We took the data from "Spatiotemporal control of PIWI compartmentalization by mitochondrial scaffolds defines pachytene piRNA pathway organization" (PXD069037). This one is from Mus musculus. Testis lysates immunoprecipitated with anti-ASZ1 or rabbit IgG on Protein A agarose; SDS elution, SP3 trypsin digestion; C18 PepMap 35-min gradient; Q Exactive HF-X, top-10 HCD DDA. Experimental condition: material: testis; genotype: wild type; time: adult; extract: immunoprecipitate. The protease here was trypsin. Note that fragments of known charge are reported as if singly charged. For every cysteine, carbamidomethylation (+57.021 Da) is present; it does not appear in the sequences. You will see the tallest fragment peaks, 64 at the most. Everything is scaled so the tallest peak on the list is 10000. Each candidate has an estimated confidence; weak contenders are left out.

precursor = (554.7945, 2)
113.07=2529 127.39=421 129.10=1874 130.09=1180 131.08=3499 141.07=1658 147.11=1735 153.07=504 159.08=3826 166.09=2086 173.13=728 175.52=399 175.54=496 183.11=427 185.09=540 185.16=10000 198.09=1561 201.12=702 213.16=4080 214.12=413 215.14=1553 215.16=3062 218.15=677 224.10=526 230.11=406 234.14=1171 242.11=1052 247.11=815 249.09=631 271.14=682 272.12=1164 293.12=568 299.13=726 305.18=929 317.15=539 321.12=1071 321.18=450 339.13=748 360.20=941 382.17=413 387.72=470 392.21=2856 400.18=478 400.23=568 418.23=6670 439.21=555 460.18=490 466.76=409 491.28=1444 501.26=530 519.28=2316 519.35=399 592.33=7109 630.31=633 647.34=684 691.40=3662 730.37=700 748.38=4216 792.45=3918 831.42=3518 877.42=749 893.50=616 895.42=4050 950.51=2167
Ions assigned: y6 = 592.33, y8 = 792.45, b2 = 159.08, y7 = 691.40, a2 = 131.08, y4 = 392.21, y10 = 950.51, y1-18 = 129.10, y1 = 147.11, b2-18 = 141.07, b3-18 = 198.09, y5 = 491.28, y1-17 = 130.09, y3 = 305.18, b4-18 = 299.13, y2-17 = 201.12, y2 = 218.15, y9 = 893.50, b4 = 317.15, y8-18^2 = 387.72, y10-18^2 = 466.76
Candidate: GTGTTVTVSSAK (0.99)
PTMs: none; Theoretical neutral mass: 1107.5772 Da; Mass error: -2.5 ppm; Matched intensity: 39%; Bond coverage: 10 of 11